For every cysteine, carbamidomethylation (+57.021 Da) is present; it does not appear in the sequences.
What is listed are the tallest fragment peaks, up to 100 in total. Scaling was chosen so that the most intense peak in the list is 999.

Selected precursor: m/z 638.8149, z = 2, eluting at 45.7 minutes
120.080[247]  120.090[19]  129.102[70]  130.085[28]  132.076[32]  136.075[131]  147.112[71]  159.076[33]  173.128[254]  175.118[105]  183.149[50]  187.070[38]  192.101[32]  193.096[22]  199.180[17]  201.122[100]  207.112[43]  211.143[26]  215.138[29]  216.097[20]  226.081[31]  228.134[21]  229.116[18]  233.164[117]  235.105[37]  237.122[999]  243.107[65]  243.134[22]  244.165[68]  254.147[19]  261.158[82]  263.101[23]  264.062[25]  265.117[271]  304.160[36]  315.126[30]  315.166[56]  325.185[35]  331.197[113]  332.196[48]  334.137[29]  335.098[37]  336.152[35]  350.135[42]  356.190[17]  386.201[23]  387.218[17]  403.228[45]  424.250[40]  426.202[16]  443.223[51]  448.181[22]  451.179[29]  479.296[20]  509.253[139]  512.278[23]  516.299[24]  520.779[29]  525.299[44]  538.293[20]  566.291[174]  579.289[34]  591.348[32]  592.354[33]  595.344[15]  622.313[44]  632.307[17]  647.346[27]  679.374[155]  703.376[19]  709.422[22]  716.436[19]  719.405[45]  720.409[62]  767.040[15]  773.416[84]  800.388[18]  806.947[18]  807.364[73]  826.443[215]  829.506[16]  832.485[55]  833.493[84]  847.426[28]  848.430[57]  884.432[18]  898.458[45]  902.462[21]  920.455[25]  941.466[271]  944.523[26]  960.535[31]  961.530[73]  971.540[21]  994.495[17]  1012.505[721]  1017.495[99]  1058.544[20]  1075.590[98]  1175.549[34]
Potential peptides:
#1 TYADFLYVER [confident]
PTMs: none
Molecular formula: C60H85N13O18
Calculated mass: 1275.6136 Da
Matched intensity: 57%
Bond coverage: 8 of 9
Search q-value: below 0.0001
Protein: INTegrator complex Subunit homolog (ints-8, H2KML7)
Protein positions: 811-820
Taxon: Caenorhabditis elegans
Precursor neutral mass: 1275.615 Da
Order not fixed by the main ion series: T1-Y2
Fragment assignments:
- immonium F, 120.080
- immonium Y, 136.075
- internal AD-CO, 159.076
- y1, 175.118
- internal AD, 187.070
- internal VE-CO, 201.122
- internal YA-CO, 207.112
- internal VE, 229.116
- internal FL-CO, 233.164
- internal YA, 235.105
- a2, 237.122
- internal FL, 261.158
- internal DF, 263.101
- b2, 265.117
- y2, 304.160
- internal ADF, 334.137
- b3, 336.152
- internal YAD, 350.135
- y3-NH3, 386.201
- y3, 403.228
- b4, 451.179
- y4, 566.291
- y5, 679.374
- y6, 826.443
- y7, 941.466
- y8-H2O, 994.495
- y8, 1012.505

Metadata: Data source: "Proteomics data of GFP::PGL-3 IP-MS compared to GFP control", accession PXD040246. Sample: Caenorhabditis elegans. The sample: material: embryos; treatment: heat stress (26 °C); extract: GFP-Trap immunoprecipitation. Digestion was done with trypsin. Instrument and fragmentation method: Orbitrap Exploris 480, HCD.